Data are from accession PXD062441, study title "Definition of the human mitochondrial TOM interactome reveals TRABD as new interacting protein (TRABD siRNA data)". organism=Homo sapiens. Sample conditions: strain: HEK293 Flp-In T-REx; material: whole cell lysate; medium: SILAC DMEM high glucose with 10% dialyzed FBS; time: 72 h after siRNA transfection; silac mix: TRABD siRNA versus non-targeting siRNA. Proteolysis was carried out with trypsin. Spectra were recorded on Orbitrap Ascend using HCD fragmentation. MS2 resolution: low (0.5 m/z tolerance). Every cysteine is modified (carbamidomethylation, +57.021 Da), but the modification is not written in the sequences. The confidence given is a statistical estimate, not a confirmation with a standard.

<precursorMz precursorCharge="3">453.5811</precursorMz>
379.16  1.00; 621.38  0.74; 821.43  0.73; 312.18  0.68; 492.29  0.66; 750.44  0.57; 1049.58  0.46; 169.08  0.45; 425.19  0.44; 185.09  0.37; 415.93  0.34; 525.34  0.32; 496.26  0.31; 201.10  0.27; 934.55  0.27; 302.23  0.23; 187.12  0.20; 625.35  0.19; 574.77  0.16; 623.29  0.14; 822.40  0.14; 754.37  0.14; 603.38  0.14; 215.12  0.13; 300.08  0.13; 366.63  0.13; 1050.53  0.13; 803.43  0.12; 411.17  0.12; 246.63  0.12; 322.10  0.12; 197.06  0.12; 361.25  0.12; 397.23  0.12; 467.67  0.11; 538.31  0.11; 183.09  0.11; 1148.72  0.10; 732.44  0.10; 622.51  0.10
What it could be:
1. LPVDLAEELGHR(+10), probability 99%
Chemical formula: C53[13C]6H97N13[15N]4O19
Theoretical neutral mass: 1357.7229 Da
Intensity explained: 77%
Backbone bonds with an ion: 11 of 11
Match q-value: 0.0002
Source protein: Cyclin-dependent kinase inhibitor 2A (CDKN2A, P42771)
Measured neutral mass: 1357.721 Da
Fragment annotation: {"183.09": "a2", "185.09": "y1", "246.63": "y4²⁺", "312.18": "y8³⁺", "322.10": "y2", "379.16": "y3", "397.23": "a4", "411.17": "y7²⁺", "415.93": "y11³⁺", "425.19": "b4 or b8-H2O²⁺", "467.67": "y8²⁺", "492.29": "y4", "525.34": "y9²⁺", "538.31": "b5", "574.77": "y10²⁺", "603.38": "y5-H2O", "621.38": "y5", "622.51": "y5 isotope", "623.29": "y11²⁺", "750.44": "y6", "803.43": "y7-H2O", "821.43": "y7", "822.40": "y7 isotope", "934.55": "y8", "1049.58": "y9", "1050.53": "y9 isotope", "1148.72": "y10"}